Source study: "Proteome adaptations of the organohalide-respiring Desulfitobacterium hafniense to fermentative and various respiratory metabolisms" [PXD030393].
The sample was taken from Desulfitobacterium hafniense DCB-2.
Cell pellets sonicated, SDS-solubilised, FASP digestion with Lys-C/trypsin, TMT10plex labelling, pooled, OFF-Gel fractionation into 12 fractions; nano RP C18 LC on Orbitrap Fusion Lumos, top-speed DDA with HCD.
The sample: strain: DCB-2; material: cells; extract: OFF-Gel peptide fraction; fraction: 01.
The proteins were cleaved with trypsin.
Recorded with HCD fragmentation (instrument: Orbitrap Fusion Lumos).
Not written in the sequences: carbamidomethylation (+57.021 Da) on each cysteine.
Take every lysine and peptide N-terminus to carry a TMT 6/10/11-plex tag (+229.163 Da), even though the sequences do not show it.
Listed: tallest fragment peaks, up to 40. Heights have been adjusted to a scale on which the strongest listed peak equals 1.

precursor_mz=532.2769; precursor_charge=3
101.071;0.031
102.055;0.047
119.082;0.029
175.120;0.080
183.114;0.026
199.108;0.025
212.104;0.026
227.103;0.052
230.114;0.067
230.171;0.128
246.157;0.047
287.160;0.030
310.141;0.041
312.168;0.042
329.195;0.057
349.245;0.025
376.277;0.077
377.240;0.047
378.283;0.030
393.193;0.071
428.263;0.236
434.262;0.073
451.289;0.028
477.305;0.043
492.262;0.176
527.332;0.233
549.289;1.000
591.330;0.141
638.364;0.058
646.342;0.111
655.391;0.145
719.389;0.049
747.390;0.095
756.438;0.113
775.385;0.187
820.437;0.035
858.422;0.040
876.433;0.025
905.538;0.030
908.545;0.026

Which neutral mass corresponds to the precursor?
The expression (m/z − 1.00728) × 3 evaluates to 1593.809 Da.

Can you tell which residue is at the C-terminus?
R (arginine).

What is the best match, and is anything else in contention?
FGDPETQVVM[+15.9949]AR
P(correct): 99%

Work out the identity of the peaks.
mz,ion
549.289,b3
428.263,y4-CH4SO
527.332,y5-CH4SO
775.385,b5
492.262,y4
655.391,y6-CH4SO
591.330,y5
230.171,cleaved tag
756.438,y7-CH4SO
646.342,b4
747.390,a5
175.120,y1
434.262,b2
393.193,y3
230.114,internal TQ
329.195,y3-CH4SO
227.103,internal PE
719.389,y6
102.055,immonium E
377.240,b1
246.157,y2
858.422,b6-H2O
820.437,y7
101.071,immonium Q
212.104,internal TQ-H2O
876.433,b6
199.108,internal PE-CO
349.245,a1

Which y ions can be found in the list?
y1, y2, y3, y4, y5, y6 and y7.